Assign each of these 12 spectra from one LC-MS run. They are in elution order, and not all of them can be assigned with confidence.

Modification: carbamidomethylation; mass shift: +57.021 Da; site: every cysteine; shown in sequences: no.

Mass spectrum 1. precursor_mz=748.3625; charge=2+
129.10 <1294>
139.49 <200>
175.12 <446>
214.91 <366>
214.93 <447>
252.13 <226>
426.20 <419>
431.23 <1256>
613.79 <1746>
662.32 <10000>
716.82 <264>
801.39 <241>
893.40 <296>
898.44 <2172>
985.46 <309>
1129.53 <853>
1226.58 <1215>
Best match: ATPPGSSPGPTDQQR
Probability: 0.99
Assigned peaks:
m/z 175.12: y1
m/z 431.23: y3
m/z 801.39: y7
m/z 898.44: y8
m/z 985.46: y9
m/z 1129.53: y11
m/z 1226.58: y12
m/z 613.79: y12 2+
m/z 662.32: y13 2+
m/z 252.13: b3-H2O
m/z 426.20: int(PPGSS)

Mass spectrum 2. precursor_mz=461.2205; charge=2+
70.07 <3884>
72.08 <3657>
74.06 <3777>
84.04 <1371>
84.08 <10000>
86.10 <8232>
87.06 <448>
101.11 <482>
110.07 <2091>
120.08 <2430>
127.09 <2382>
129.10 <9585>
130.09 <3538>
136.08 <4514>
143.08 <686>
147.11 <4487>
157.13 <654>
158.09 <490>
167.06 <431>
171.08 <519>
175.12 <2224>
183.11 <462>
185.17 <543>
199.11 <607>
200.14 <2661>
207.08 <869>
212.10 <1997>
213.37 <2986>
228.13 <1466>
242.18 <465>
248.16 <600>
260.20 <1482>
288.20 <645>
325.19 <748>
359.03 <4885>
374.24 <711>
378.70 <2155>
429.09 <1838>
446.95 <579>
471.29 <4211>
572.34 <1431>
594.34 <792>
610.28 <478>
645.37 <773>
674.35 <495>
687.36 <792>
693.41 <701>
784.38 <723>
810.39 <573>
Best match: M(ox)SDTPNLK
Probability: 0.95
Assigned peaks:
m/z 147.11: y1
m/z 260.20: y2
m/z 374.24: y3
m/z 471.29: y4
m/z 572.34: y5
m/z 687.36: y6
m/z 129.10: y1-H2O
m/z 130.09: y1-NH3
m/z 242.18: y2-H2O
m/z 378.70: y7-H2O 2+
m/z 171.08: b2-CH4SO
m/z 207.08: a2
m/z 325.19: int(PNL)
m/z 70.07: imm. P
m/z 74.06: imm. T
m/z 84.08: imm. K-NH3
m/z 86.10: imm. L/I
m/z 87.06: imm. N
m/z 101.11: imm. K

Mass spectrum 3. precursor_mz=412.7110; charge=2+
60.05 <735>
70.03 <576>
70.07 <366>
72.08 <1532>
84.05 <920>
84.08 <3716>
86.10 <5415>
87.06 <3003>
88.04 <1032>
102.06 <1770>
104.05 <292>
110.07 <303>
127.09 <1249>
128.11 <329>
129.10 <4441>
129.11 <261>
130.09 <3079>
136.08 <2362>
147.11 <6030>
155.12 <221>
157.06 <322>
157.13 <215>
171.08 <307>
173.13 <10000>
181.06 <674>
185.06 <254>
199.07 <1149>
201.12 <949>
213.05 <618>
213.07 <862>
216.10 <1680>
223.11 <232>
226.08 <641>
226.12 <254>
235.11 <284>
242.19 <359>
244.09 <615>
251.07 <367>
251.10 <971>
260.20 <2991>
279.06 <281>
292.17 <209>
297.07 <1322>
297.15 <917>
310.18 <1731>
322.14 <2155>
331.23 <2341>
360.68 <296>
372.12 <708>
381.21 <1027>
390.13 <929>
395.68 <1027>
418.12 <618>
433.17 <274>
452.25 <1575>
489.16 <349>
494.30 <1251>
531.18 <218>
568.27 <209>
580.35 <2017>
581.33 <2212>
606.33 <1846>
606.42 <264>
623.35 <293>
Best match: NESYALK
Probability: 0.85
Assigned peaks:
m/z 147.11: y1
m/z 260.20: y2
m/z 331.23: y3
m/z 494.30: y4
m/z 581.33: y5
m/z 244.09: b2
m/z 129.10: y1-H2O
m/z 130.09: y1-NH3
m/z 242.19: y2-H2O
m/z 226.08: b2-H2O
m/z 87.06: a1
m/z 216.10: a2
m/z 322.14: int(SYA)
m/z 60.05: imm. S
m/z 84.05: imm. E-H2O
m/z 84.08: imm. K-NH3
m/z 86.10: imm. L/I
m/z 102.06: imm. E
m/z 136.08: imm. Y

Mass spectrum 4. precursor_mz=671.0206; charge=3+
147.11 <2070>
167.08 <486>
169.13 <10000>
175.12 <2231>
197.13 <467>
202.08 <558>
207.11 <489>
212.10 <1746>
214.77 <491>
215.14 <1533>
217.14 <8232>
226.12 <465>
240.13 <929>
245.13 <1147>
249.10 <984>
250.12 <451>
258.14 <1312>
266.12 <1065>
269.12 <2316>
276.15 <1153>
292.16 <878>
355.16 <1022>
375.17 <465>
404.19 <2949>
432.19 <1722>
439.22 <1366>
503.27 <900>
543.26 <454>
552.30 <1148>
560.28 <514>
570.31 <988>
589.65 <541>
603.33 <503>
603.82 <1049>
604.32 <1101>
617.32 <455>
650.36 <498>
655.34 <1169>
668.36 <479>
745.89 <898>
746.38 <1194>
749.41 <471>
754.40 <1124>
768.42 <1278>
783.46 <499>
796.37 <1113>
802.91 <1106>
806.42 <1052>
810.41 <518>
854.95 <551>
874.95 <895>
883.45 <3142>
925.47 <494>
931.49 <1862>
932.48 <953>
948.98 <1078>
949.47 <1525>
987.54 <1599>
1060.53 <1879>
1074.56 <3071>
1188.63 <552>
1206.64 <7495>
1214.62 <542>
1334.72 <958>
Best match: unknown

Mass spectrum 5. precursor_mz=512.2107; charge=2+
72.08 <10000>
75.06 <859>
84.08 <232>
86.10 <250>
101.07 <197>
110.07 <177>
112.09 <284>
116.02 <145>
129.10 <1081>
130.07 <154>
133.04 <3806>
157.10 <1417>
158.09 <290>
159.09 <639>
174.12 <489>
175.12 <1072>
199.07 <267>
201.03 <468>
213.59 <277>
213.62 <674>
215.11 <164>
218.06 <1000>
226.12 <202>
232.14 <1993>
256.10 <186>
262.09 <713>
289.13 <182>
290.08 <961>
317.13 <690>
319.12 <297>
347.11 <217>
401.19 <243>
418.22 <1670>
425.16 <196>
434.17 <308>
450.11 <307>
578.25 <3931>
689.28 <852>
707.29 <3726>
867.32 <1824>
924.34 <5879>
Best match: unassigned

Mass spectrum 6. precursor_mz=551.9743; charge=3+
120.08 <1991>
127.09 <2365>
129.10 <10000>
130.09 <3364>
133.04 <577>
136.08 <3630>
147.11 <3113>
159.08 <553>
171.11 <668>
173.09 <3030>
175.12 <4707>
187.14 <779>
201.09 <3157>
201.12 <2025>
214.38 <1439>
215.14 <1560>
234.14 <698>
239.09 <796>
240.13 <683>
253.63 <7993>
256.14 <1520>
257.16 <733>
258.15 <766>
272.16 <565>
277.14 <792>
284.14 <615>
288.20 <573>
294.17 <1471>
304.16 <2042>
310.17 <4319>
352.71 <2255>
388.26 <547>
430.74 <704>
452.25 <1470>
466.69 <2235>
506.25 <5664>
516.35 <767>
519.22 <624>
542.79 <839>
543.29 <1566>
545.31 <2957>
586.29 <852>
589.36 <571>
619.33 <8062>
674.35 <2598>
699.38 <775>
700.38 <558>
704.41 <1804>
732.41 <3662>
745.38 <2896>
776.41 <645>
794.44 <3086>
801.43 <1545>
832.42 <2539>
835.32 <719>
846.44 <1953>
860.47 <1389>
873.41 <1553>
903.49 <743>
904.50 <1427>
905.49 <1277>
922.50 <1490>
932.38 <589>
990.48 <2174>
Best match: none found

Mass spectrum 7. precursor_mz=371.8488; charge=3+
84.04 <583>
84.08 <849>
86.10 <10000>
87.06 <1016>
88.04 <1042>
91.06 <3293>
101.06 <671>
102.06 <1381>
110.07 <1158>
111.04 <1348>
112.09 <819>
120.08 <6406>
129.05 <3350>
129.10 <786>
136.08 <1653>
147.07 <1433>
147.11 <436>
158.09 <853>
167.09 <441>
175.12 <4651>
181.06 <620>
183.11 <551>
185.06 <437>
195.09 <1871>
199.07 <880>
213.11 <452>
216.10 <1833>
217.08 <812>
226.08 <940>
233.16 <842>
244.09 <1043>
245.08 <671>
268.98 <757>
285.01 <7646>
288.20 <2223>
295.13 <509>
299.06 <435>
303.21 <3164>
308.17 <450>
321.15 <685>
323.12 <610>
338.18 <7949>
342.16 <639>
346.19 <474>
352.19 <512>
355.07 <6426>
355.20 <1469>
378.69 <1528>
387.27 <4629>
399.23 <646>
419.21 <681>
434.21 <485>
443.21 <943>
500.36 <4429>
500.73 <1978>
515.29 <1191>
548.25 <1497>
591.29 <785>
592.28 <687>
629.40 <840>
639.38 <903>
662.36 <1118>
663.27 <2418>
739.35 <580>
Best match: LDEFRDYR
Probability: 0.95
Assigned peaks:
m/z 175.12: y1
m/z 338.18: y2
m/z 378.69: y5 2+
m/z 443.21: y6 2+
m/z 500.73: y7 2+
m/z 158.09: y1-NH3
m/z 321.15: y2-NH3
m/z 592.28: y4-NH3
m/z 739.35: y5-NH3
m/z 434.21: y6-H2O 2+
m/z 419.21: int(FRD)
m/z 548.25: int(DEFR)
m/z 84.04: imm. E-H2O
m/z 86.10: imm. L/I
m/z 88.04: imm. D
m/z 102.06: imm. E
m/z 112.09: imm. R-NH3
m/z 120.08: imm. F
m/z 136.08: imm. Y

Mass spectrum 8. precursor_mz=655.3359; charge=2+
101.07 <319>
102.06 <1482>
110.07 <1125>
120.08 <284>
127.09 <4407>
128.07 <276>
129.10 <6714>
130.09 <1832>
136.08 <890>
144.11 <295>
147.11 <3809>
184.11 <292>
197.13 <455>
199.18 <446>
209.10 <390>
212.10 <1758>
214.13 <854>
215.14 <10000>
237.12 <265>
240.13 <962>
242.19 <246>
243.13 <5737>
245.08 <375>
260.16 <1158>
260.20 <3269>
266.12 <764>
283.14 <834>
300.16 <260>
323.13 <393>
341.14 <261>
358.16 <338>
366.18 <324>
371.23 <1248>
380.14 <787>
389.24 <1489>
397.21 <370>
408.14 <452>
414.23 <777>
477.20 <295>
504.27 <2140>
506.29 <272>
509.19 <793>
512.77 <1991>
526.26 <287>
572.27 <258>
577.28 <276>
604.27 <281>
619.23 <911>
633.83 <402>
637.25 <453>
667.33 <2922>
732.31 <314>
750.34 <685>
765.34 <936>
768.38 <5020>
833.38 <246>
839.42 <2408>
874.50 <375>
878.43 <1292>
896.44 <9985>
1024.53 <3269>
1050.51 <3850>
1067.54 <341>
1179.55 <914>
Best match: not identified

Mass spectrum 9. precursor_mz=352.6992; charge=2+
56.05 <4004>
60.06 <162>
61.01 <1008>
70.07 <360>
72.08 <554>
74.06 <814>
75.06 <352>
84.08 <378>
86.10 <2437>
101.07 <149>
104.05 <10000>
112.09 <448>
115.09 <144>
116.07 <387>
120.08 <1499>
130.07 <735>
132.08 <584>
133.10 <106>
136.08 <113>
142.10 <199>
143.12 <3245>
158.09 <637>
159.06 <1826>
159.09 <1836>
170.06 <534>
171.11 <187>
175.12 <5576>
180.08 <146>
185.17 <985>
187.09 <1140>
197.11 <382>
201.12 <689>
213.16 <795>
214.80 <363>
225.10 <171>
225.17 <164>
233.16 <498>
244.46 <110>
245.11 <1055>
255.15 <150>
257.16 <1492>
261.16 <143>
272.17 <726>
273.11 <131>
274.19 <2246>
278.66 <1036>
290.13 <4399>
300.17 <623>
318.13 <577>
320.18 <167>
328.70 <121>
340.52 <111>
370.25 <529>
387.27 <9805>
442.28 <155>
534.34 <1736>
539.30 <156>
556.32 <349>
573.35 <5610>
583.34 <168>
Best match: unassigned

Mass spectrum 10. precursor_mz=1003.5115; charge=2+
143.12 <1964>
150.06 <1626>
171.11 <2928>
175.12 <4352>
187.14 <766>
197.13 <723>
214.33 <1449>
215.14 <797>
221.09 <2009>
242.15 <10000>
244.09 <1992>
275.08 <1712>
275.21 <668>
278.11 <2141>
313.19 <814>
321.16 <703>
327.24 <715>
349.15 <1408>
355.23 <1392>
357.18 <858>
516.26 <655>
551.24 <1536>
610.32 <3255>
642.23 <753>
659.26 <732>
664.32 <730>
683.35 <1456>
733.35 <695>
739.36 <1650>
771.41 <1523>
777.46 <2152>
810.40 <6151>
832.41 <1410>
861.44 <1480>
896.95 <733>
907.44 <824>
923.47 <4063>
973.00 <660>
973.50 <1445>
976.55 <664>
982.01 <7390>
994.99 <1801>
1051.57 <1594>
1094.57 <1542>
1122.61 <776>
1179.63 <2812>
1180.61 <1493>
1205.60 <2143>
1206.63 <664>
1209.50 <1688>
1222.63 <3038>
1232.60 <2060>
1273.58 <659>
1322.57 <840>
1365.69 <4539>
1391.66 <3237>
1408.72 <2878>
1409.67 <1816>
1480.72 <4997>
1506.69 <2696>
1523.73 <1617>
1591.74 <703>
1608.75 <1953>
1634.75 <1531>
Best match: not identified

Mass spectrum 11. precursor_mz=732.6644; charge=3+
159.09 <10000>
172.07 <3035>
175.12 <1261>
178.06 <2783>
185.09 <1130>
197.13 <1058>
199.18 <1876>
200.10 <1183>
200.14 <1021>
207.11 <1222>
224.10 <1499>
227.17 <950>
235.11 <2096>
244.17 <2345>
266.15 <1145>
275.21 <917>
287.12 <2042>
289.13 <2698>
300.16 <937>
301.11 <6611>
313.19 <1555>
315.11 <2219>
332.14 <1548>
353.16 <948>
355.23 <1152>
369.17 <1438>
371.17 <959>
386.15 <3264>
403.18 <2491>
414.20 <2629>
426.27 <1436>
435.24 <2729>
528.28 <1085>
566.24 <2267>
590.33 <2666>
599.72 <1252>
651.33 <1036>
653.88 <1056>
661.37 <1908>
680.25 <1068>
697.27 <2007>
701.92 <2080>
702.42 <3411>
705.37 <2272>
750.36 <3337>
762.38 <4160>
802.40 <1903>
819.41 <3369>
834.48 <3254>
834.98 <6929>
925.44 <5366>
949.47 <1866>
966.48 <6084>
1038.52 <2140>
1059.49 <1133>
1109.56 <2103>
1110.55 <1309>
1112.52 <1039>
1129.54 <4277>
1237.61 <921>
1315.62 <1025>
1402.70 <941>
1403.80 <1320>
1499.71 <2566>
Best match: no peptide assigned

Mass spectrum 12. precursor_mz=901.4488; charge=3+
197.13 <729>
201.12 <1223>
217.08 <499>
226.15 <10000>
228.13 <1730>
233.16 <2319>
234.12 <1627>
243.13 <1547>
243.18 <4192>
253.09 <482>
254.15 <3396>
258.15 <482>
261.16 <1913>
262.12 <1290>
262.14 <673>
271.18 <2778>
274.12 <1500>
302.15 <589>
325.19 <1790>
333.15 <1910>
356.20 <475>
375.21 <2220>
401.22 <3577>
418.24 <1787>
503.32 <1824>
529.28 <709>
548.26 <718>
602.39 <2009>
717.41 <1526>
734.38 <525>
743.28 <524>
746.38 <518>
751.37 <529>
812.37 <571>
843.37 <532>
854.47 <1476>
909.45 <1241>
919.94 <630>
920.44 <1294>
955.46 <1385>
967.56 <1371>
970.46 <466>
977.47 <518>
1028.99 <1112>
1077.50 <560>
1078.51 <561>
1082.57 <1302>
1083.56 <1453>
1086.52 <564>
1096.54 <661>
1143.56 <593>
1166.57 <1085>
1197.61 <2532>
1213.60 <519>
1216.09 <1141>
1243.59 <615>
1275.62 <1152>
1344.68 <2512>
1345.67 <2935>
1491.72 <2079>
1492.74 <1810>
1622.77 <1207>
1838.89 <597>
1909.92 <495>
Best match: no peptide assigned

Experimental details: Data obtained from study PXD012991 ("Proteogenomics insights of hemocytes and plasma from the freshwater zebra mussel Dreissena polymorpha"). This one is from Dreissena polymorpha. Protease for the digest: trypsin. The mass spectrometer was Q Exactive.